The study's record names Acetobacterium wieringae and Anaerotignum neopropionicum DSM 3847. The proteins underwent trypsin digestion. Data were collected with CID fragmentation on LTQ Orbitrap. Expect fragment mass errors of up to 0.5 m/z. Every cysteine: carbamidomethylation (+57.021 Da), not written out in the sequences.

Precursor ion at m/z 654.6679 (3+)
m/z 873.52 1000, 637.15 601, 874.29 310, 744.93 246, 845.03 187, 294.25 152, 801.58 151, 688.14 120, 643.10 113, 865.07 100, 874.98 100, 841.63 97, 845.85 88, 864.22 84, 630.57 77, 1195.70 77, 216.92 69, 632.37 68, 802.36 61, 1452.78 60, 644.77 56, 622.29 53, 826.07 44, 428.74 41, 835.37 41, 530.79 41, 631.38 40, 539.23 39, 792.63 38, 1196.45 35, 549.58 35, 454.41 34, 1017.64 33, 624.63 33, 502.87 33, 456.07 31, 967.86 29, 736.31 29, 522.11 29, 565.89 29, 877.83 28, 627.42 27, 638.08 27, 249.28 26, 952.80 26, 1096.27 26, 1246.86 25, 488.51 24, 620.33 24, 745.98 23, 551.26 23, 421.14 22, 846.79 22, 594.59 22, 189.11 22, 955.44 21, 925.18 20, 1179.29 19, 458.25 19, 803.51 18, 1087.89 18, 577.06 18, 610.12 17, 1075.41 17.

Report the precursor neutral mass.
1960.982 Da, obtained as 3 × (m/z − 1.00728).

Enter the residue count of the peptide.
Residues: 18.

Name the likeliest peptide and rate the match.
- SEGSLNSAEQLVKPLDM[+15.9949]K | 0.99

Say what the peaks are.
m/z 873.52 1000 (y16++), 637.15 601 (?), 874.29 310 (?), 744.93 246 (y13++), 845.03 187 (y15++), 294.25 152 (y2), 801.58 151 (y14++), 688.14 120 (y12++), 643.10 113 (?), 865.07 100 (?), 874.98 100 (b9), 841.63 97 (?), 845.85 88 (?), 864.22 84 (y16-H2O++), 630.57 77 (?), 1195.70 77 (?), 216.92 69 (b2), 632.37 68 (?), 802.36 61 (?), 1452.78 60 (?), 644.77 56 (?), 622.29 53 (?), 826.07 44 (?), 428.74 41 (?), 835.37 41 (?), 530.79 41 (?), 631.38 40 (?), 539.23 39 (?), 792.63 38 (?), 1196.45 35 (?), 549.58 35 (?), 454.41 34 (?), 1017.64 33 (?), 624.63 33 (?), 502.87 33 (?), 456.07 31 (b5-H2O), 967.86 29 (?), 736.31 29 (?), 522.11 29 (y4), 565.89 29 (?), 877.83 28 (?), 627.42 27 (?), 638.08 27 (?), 249.28 26 (?), 952.80 26 (?), 1096.27 26 (?), 1246.86 25 (?), 488.51 24 (?), 620.33 24 (?), 745.98 23 (?), 551.26 23 (?), 421.14 22 (?), 846.79 22 (?), 594.59 22 (?), 189.11 22 (a2), 955.44 21 (?), 925.18 20 (?), 1179.29 19 (?), 458.25 19 (?), 803.51 18 (?), 1087.89 18 (?), 577.06 18 (?), 610.12 17 (?), 1075.41 17 (?).

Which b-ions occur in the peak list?
b2 and b9.

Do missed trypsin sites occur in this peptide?
It has none.